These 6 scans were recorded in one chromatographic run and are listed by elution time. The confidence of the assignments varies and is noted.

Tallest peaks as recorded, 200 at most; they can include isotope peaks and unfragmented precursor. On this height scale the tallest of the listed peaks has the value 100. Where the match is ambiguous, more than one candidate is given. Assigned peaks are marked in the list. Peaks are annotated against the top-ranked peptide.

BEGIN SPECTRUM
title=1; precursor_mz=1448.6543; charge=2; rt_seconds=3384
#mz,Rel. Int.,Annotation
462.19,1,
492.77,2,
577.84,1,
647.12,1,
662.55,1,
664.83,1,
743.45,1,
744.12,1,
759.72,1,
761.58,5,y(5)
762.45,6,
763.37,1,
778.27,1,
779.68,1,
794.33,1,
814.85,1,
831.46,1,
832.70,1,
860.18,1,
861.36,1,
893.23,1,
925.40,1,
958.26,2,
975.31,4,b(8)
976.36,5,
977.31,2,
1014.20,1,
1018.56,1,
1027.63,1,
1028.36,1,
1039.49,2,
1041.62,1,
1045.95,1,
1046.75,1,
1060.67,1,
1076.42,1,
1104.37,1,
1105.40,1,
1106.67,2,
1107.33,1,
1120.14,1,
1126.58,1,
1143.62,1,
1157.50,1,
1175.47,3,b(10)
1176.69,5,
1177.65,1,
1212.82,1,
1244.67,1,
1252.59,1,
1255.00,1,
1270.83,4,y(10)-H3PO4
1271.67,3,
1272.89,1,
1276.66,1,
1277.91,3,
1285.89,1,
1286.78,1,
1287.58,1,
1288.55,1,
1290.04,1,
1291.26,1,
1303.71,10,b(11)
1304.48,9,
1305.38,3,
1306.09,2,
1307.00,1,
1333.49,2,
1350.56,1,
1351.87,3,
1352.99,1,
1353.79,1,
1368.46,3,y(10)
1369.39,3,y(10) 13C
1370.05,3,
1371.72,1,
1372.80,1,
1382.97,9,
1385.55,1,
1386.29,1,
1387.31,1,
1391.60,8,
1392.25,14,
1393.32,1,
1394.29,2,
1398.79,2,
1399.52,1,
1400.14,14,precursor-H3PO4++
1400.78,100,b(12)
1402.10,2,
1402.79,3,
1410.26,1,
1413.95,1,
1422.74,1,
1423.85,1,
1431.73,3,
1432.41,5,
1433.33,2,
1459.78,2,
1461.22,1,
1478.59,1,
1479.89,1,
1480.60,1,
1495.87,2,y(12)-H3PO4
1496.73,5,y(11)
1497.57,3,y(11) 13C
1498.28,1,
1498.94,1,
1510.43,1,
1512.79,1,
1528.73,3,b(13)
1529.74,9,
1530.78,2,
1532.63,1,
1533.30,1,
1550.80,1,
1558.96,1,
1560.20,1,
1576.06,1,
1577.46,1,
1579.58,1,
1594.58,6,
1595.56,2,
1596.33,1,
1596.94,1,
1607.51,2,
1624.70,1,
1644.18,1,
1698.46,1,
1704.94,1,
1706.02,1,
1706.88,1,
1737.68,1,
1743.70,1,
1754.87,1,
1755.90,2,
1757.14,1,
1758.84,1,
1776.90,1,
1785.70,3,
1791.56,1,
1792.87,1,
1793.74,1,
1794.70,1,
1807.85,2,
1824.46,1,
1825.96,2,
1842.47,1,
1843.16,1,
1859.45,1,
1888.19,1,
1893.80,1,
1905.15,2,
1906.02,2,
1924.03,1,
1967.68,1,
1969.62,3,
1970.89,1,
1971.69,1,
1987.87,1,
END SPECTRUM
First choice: [TMT6plex]-DGGGENTDEAQPQPQSQS[Phospho]PSSNK[TMT6plex]
Assignment confidence: 70%
Close rivals: [TMT6plex]-DGGGENTDEAQPQPQS[Phospho]QSPSSNK[TMT6plex] [25%]
Positional isomers that this scan does not fully resolve.

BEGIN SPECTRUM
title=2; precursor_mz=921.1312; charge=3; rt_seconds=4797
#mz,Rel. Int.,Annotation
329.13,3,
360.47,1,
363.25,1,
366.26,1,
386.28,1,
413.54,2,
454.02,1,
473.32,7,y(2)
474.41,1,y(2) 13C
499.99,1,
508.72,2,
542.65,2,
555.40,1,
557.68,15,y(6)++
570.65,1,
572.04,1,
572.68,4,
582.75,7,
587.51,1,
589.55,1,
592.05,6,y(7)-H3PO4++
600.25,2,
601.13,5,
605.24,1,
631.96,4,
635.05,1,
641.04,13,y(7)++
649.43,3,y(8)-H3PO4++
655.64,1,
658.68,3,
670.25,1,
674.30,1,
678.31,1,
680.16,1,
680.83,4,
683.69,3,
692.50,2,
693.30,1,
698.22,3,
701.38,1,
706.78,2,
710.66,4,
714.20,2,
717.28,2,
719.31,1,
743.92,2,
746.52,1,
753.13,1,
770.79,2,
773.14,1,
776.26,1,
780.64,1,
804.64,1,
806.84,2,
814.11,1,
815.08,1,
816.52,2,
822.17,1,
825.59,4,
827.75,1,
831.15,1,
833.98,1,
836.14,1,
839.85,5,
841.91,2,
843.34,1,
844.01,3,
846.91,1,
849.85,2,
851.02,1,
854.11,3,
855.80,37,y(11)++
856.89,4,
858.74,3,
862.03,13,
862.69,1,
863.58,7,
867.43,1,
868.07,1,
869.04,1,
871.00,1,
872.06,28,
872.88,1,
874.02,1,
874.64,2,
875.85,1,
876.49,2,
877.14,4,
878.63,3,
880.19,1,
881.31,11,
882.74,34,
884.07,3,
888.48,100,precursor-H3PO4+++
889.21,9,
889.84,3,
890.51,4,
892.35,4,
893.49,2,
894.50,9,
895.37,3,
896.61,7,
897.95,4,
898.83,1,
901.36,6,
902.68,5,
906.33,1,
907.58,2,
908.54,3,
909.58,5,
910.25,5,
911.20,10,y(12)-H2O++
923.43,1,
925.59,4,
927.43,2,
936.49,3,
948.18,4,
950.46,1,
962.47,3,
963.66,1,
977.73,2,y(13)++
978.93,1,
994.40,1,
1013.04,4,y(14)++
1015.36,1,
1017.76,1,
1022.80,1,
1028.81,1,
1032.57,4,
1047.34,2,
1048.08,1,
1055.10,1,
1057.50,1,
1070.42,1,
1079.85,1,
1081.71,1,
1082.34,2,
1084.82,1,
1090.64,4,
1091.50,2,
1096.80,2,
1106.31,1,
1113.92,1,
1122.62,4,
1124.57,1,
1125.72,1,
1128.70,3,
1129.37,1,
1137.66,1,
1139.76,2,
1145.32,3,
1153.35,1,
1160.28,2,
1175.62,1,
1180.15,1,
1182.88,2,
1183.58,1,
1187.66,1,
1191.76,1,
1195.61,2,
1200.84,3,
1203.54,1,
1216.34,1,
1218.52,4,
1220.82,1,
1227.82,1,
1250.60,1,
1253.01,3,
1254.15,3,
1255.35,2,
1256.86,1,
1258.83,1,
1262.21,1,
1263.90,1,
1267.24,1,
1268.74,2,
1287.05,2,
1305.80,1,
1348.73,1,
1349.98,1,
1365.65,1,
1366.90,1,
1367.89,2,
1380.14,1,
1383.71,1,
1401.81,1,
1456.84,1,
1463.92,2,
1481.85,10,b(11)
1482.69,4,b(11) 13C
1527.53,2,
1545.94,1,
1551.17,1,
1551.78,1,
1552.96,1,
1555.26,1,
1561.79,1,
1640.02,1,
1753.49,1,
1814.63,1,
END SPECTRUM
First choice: [TMT6plex]-RS[Phospho]PSADQSLDDS[Phospho]PSK[TMT6plex]VPK[TMT6plex]
Assignment confidence: 70%
Close rivals: [TMT6plex]-RSPS[Phospho]ADQSLDDS[Phospho]PSK[TMT6plex]VPK[TMT6plex] [15%]; [TMT6plex]-RS[Phospho]PSADQSLDDSPS[Phospho]K[TMT6plex]VPK[TMT6plex] [10%]
Positional isomers that this scan does not fully resolve.

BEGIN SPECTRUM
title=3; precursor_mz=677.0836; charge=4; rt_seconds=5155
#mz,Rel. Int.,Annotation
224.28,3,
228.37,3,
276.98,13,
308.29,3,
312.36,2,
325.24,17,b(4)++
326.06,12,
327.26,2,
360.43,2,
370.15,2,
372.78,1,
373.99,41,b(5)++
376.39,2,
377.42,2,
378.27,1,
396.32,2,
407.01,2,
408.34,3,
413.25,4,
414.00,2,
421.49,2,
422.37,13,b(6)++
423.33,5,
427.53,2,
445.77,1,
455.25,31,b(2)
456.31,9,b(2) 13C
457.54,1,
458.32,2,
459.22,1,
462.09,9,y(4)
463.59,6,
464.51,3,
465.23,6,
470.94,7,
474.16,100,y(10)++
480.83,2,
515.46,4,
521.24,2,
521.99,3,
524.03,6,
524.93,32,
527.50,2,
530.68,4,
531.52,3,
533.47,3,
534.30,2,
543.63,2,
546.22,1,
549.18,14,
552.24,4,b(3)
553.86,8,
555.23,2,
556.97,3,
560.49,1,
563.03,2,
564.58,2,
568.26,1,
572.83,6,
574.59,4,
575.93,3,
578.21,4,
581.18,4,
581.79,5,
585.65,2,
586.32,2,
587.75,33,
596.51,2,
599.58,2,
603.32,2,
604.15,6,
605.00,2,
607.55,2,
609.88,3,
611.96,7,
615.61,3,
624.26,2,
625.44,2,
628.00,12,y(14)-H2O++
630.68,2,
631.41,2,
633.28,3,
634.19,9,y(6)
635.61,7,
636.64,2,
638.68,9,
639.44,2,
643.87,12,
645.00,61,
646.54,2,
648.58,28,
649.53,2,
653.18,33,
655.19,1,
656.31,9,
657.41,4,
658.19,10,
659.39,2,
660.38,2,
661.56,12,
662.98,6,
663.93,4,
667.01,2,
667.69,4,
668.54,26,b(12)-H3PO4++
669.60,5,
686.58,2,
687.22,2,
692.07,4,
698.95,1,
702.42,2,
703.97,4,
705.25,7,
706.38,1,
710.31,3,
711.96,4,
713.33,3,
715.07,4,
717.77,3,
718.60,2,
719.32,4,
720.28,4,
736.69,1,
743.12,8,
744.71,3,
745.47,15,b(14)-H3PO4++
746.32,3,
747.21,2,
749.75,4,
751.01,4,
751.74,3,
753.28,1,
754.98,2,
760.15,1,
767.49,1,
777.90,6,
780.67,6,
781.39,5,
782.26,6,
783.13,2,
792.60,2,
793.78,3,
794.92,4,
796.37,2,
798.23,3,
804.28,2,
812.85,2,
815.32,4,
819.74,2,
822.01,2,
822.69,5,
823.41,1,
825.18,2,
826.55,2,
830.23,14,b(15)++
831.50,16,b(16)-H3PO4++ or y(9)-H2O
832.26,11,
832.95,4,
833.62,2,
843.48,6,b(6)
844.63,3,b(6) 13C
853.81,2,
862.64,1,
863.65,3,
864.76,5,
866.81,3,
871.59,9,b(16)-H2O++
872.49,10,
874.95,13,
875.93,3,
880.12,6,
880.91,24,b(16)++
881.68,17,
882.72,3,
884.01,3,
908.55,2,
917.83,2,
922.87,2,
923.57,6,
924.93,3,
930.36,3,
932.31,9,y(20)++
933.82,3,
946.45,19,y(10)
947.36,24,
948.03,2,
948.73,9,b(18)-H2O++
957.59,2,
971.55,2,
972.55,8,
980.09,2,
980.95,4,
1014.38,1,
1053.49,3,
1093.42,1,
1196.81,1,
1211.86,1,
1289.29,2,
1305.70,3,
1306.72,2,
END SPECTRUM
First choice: [TMT6plex]-PQPPPPPPS[Phospho]AASPGATPGSATASAER
Assignment confidence: 90%
Precursor error: -0.3 ppm; Bonds covered: 9 of 25

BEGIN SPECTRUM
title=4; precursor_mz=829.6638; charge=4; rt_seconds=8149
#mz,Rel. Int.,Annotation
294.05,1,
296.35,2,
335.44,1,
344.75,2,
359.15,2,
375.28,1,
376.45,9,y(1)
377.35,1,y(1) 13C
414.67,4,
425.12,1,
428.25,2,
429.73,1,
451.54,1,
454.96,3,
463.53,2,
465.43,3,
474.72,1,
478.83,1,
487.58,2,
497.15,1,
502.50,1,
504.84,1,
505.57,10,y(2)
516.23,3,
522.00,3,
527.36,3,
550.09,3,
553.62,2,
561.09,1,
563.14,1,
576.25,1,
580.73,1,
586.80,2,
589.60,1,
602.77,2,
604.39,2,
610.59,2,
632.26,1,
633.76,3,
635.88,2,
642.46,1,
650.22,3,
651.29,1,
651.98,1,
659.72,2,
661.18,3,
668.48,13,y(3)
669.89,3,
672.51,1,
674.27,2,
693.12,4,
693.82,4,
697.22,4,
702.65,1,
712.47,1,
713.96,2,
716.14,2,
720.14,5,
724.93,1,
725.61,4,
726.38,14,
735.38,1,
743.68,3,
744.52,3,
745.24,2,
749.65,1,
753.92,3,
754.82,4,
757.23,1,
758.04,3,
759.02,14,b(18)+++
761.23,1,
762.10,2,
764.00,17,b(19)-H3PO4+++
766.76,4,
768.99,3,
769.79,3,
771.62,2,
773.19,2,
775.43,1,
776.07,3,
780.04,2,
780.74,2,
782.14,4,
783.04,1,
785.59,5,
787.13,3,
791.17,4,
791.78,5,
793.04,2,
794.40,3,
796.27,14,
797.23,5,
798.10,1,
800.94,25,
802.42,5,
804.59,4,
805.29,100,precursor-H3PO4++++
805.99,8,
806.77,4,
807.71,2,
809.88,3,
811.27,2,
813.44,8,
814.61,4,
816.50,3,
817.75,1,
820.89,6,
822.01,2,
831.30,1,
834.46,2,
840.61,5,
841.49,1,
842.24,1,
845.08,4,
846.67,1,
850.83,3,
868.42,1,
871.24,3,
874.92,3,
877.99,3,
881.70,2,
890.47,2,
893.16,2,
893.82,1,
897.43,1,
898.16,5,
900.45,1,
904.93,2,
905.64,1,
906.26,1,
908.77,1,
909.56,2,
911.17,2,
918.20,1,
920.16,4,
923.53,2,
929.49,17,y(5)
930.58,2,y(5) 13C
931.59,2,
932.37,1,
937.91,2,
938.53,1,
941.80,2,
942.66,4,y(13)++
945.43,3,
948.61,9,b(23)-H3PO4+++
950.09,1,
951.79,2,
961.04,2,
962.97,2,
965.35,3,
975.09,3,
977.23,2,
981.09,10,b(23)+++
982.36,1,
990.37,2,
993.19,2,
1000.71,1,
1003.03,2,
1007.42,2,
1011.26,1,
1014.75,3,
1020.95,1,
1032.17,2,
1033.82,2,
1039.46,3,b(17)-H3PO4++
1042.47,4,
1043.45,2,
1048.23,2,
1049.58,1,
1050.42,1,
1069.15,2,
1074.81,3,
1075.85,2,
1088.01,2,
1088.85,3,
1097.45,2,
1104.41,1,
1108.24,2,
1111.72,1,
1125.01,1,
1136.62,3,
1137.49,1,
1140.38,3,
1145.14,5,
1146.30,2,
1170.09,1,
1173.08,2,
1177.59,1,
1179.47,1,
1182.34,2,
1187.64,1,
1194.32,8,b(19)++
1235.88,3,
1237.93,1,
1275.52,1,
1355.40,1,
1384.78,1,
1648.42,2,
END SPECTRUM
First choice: [TMT6plex]-LPVSSSTS[Phospho]NLHVDREQDVITC[Carbamidomethyl]YEK[TMT6plex]
Assignment confidence: 30%
Close rivals: [TMT6plex]-LPVS[Phospho]SSTSNLHVDREQDVITC[Carbamidomethyl]YEK[TMT6plex] [25%]; [TMT6plex]-LPVSS[Phospho]STSNLHVDREQDVITC[Carbamidomethyl]YEK[TMT6plex] [20%]; [TMT6plex]-LPVSSS[Phospho]TSNLHVDREQDVITC[Carbamidomethyl]YEK[TMT6plex] [15%]
Positional isomers that this scan does not fully resolve.

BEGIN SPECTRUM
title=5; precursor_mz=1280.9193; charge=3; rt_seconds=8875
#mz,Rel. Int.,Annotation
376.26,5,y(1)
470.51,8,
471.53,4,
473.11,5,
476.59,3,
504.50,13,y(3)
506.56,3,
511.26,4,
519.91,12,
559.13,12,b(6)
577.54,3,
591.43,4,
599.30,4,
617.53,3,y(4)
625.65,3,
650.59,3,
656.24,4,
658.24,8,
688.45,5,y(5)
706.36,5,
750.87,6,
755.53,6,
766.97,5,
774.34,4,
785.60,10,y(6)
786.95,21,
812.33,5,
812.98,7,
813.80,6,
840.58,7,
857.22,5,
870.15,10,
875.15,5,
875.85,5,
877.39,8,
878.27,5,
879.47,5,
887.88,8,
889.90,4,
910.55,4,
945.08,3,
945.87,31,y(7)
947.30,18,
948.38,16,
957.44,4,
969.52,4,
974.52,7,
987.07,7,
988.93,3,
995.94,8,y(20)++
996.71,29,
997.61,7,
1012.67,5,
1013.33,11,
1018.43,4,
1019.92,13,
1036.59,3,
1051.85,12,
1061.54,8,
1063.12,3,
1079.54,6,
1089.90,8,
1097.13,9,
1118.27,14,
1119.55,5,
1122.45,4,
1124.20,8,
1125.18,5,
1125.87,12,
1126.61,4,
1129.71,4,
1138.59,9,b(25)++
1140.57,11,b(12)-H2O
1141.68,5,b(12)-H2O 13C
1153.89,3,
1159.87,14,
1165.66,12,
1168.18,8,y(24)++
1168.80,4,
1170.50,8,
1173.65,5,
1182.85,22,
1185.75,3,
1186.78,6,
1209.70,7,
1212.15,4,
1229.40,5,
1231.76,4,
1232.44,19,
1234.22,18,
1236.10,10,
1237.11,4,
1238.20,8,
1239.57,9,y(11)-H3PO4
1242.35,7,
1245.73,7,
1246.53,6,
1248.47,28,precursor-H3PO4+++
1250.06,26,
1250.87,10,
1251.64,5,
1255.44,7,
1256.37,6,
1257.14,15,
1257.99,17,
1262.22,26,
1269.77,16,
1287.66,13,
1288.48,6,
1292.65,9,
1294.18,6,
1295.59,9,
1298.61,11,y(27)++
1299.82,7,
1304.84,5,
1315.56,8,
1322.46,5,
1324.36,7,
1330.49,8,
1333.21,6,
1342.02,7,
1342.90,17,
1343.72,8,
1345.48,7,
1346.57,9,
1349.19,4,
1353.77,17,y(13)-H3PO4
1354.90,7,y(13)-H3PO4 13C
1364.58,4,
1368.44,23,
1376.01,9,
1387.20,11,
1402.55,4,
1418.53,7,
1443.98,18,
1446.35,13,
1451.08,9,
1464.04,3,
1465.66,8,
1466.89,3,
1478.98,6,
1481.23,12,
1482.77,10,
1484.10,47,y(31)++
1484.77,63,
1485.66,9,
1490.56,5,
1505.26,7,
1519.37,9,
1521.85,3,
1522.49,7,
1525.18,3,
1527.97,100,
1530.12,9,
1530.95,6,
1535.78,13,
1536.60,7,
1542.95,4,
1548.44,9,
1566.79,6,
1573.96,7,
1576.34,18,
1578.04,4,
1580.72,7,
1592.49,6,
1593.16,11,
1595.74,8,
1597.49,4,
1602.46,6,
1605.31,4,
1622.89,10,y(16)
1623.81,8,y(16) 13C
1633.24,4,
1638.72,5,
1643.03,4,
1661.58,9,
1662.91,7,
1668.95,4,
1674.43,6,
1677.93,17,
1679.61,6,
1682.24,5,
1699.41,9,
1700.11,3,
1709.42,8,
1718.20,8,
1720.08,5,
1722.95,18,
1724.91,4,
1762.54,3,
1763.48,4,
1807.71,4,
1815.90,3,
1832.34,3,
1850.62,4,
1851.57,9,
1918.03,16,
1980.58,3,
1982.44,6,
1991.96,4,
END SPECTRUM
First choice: [Acetyl]-AESSAATQSPSVSSSSSGAEPSALGGGGGS[Phospho]PGAC[Carbamidomethyl]PALGAK[TMT6plex]
Assignment confidence: 55%
Close rivals: [Acetyl]-AESSAATQSPSVSSSSSGAEPS[Phospho]ALGGGGGSPGAC[Carbamidomethyl]PALGAK[TMT6plex] [30%]; none of these [15%]
Positional isomers that this scan does not fully resolve.

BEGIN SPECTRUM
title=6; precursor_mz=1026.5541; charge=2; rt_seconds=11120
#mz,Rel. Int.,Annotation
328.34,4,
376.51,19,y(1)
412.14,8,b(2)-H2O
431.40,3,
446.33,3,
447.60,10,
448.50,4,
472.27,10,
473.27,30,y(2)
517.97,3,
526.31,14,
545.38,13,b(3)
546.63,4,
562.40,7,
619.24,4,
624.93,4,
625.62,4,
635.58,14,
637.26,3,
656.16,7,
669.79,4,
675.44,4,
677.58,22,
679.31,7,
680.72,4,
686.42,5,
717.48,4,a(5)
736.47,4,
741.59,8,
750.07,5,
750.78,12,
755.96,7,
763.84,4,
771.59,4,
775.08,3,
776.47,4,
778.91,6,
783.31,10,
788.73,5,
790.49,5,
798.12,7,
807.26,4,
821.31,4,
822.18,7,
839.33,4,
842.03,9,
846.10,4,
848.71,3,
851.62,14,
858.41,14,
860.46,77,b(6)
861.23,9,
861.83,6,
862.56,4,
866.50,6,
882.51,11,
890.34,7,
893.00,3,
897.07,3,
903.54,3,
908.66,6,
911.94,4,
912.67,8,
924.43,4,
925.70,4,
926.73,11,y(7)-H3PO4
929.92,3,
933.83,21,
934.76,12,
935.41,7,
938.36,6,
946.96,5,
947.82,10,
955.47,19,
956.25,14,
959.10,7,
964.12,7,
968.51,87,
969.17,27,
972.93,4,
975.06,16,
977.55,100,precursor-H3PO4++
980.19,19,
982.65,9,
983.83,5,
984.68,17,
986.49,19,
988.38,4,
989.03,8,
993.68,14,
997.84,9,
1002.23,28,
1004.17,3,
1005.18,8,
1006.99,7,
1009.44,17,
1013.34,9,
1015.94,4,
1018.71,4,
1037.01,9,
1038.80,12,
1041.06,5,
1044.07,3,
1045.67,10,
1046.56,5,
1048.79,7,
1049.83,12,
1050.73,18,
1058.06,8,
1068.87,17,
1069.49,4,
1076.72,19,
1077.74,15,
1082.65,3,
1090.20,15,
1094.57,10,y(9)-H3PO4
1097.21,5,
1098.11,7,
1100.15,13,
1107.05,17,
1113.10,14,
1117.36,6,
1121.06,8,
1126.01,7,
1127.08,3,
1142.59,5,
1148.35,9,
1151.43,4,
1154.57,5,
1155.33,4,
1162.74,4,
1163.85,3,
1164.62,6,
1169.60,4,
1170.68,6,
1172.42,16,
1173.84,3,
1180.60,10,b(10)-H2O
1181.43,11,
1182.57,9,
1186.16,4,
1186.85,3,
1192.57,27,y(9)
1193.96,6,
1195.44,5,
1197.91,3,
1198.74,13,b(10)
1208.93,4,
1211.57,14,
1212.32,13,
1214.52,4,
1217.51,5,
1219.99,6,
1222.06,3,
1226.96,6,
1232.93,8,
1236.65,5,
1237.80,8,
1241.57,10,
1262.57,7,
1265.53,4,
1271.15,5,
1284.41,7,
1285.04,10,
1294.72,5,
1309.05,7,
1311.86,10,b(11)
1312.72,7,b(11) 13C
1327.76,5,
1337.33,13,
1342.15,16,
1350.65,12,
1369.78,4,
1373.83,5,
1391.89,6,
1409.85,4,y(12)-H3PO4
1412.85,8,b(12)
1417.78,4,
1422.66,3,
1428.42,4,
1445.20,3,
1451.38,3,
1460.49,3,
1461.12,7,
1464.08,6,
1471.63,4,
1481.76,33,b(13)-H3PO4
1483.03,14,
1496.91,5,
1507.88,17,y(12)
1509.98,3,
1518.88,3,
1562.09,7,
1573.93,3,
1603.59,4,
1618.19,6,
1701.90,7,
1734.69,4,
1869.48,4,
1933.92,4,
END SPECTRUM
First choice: [TMT6plex]-SLDSLDPAGLLTS[Phospho]PK[TMT6plex]
Assignment confidence: 95%
Precursor error: -1.0 ppm; Bonds covered: 7 of 14; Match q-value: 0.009

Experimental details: Sample organism: Mus musculus. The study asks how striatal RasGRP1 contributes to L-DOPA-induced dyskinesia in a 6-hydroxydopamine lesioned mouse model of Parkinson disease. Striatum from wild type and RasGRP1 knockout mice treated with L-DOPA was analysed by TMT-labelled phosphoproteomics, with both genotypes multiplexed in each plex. Recorded for this sample: material: striatum; treatment: L-DOPA; extract: phosphopeptide enrichment (Fe-NTA). Protease used: trypsin. Precursors were fragmented using CID; instrument: Orbitrap Fusion. Fragment m/z values are accurate only to about 0.5.